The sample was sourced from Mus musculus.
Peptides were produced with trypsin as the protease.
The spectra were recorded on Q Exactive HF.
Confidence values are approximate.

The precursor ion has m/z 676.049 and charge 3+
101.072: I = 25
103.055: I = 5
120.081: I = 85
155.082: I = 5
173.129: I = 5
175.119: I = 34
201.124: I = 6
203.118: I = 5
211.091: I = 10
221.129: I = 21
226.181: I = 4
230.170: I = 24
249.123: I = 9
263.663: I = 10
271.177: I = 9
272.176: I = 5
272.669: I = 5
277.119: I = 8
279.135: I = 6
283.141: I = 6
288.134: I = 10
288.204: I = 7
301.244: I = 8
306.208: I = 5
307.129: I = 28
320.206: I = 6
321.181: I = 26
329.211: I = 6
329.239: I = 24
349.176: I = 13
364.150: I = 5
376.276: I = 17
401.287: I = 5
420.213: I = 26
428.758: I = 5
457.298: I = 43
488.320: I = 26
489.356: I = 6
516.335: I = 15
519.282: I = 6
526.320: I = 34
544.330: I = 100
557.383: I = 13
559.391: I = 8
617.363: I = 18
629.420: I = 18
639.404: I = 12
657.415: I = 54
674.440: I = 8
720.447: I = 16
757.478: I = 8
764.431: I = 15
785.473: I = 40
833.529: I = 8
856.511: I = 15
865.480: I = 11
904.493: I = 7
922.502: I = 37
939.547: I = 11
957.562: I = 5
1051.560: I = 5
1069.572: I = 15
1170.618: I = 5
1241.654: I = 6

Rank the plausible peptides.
{"[TMT6plex]-VQSLQATFGTFESLLR": 0.99}

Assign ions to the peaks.
175.119 y1 | 288.204 y2 | 401.287 y3 | 488.320 y4 | 617.363 y5 | 764.431 y6 | 865.480 y7 | 922.502 y8 | 1069.572 y9 | 1170.618 y10 | 1241.654 y11 | 329.239 b1 | 457.298 b2 | 544.330 b3 | 657.415 b4 | 785.473 b5 | 856.511 b6 | 957.562 b7 | 271.177 y2-NH3 | 904.493 y8-H2O | 1051.560 y9-H2O | 526.320 b3-H2O | 639.404 b4-H2O | 939.547 b7-H2O | 301.244 a1 | 516.335 a3 | 629.420 a4 | 757.478 a5 | 173.129 internal-SL-CO | 201.124 internal-SL | 221.129 internal-TF-CO | 249.123 internal-TF | 277.119 internal-FE | 364.150 internal-FES | 101.072 Q immonium | 120.081 F immonium | 230.170 cleaved tag

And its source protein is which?
Cytoskeleton-associated protein 4 (Ckap4, Q8BMK4), residues 141 to 156.

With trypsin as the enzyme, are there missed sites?
Missed sites: 0.

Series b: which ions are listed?
b1, b2, b3, b4, b5, b6 and b7.

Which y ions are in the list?
y1, y2, y3, y4, y5, y6, y7, y8, y9, y10 and y11.